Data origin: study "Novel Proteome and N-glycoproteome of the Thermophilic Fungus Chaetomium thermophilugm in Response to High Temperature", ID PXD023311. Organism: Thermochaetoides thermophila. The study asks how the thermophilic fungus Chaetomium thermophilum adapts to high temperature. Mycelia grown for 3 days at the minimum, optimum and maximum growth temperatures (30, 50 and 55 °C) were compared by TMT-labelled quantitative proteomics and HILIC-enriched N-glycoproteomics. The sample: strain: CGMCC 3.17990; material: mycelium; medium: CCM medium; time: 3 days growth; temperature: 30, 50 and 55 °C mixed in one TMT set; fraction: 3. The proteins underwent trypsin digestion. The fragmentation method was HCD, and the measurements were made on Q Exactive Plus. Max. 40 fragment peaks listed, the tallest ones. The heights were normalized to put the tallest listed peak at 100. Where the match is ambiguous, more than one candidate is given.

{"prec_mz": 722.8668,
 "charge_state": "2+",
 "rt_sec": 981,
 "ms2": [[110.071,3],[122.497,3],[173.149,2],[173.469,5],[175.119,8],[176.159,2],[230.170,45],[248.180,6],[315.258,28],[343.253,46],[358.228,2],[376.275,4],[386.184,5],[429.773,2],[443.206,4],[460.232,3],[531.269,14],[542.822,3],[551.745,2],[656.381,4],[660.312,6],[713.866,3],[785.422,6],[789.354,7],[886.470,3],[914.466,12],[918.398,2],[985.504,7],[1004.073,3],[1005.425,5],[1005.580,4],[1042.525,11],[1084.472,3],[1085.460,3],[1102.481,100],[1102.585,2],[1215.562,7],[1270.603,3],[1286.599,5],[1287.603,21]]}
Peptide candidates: {"[+229.1629]-LPSEEEAGPMR": "secure, 99%"}
Mods: a TMT 6/10/11-plex tag on the N-terminus | Elemental formula: C58[13C]4H102N15[15N]O21S | Calculated monoisotopic mass: 1443.7231 Da | Precursor mass error: -2.8 ppm | Share of listed intensity explained: 81% | Bond coverage: 9 of 10 | From protein: ubiquitinyl hydrolase 1 (CTHT_0061210, G0SF90) | Location: 1035-1045 | Protein's organism: Chaetomium thermophilum | Neutral mass: 1443.719 Da | Order not fixed by the main ion series: P9-M10
Fragment ions: y1 175.119, whole tag 230.170, a1 315.258, b1 343.253, y3-NH3 386.184, y4-NH3 443.206, y4 460.232, y5 531.269, y10(2+) 551.745, b4 656.381, y6 660.312, prec-H2O(2+) 713.866, b5 785.422, y7 789.354, a6 886.470, b6 914.466, y8 918.398, b7 985.504, y9 1005.425, b8 1042.525, y10-H2O 1084.472, y10-NH3 1085.460, y10 1102.481